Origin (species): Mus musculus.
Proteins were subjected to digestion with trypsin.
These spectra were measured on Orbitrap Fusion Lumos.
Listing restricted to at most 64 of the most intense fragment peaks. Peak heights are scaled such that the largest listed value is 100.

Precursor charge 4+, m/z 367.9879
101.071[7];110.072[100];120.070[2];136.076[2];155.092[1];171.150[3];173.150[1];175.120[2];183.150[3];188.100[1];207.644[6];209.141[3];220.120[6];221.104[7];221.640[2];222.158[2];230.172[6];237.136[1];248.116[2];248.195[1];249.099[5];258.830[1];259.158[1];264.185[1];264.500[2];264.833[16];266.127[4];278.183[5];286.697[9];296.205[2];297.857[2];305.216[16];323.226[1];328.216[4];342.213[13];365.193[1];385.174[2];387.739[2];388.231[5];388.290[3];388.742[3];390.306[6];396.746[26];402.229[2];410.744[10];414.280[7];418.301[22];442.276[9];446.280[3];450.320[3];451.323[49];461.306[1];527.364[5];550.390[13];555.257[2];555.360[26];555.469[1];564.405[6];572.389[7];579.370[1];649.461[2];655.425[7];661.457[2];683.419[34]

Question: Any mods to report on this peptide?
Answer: Yes. Reportable: a TMTpro tag on the N-terminus and a TMTpro tag on K7.

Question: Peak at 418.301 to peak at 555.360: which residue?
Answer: Spacing 137.059 -> histidine (H), residue mass 137.059.

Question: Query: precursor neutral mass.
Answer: Evaluating 4 × (m/z − 1.00728) gives 1467.922 Da.

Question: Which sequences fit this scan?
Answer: (+304.21)-LHQHVVK(+304.21) (prob. 0.99)

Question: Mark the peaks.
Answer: 101.071 [Q immonium], 110.072 [H immonium], 209.141 [internal-HV-28], 237.136 [internal-HV], 266.127 [internal-HQ], 278.183 [b2^2+], 305.216 [intact tag], 342.213 [b3^2+], 365.193 [internal-QHV], 390.306 [a1], 402.229 [b4-17^2+], 410.744 [b4^2+], 418.301 [b1], 451.323 [y1], 527.364 [a2], 550.390 [y2], 555.360 [b2], 649.461 [y3], 655.425 [a3], 683.419 [b3]

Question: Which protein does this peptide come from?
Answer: Type 2 phosphatidylinositol 4,5-bisphosphate 4-phosphatase (Pip4p2, Q9CZX7), residues 71 to 77.

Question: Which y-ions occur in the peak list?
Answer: y1, y2 and y3.

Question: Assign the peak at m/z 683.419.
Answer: The ion b3 gives the peak at m/z 683.419; it corresponds to the first 3 residues (LHQ), charge 1+.

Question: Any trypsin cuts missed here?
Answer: The peptide contains none.